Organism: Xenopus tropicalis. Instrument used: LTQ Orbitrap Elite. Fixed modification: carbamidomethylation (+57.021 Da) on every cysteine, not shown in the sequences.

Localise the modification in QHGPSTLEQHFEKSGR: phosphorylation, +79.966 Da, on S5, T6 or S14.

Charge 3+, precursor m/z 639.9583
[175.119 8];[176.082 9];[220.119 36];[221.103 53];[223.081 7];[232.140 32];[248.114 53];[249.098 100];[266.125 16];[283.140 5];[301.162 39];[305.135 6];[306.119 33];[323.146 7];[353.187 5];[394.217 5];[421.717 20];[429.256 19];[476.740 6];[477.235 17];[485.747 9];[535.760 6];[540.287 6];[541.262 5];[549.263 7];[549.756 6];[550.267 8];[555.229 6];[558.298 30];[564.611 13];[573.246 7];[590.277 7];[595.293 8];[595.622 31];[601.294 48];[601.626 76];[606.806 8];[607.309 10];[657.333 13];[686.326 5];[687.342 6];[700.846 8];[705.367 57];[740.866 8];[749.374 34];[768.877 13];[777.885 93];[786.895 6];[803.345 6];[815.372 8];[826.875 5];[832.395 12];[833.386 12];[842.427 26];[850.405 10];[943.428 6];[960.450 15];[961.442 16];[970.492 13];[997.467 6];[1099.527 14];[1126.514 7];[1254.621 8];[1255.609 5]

Modification site S14, peptide QHGPSTLEQHFEKS(ph)GR. The signal assigned to y_6 at 803.345 and b_8 at 850.405 is compatible with S14 and not with T6. The evidence from y_6 at 803.345 and b_8 at 850.405 fits S14 and not S5.

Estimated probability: 99%
Peak labels: {"175.119": "y_1", "232.140": "y_2", "803.345": "y_6", "826.875": "y_14²⁺", "266.125": "b_2", "323.146": "b_3", "850.405": "b_8", "301.162": "y_3-H3PO4", "429.256": "y_4-H3PO4", "558.298": "y_5-H3PO4", "705.367": "y_6-H3PO4", "353.187": "y_6-H3PO4²⁺", "842.427": "y_7-H3PO4", "421.717": "y_7-H3PO4²⁺", "970.492": "y_8-H3PO4", "485.747": "y_8-H3PO4²⁺", "1099.527": "y_9-H3PO4", "550.267": "y_9-H3PO4²⁺", "606.806": "y_10-H3PO4²⁺", "657.333": "y_11-H3PO4²⁺", "700.846": "y_12-H3PO4²⁺", "749.374": "y_13-H3PO4²⁺", "777.885": "y_14-H3PO4²⁺", "248.114": "b_2-H2O", "249.098": "b_2-NH3", "305.135": "b_3-H2O", "306.119": "b_3-NH3", "832.395": "b_8-H2O", "833.386": "b_8-NH3", "960.450": "b_9-H2O", "961.442": "b_9-NH3", "549.263": "b_10-H2O²⁺", "549.756": "b_10-NH3²⁺", "607.309": "y_10-H3PO4²⁺ 13C"}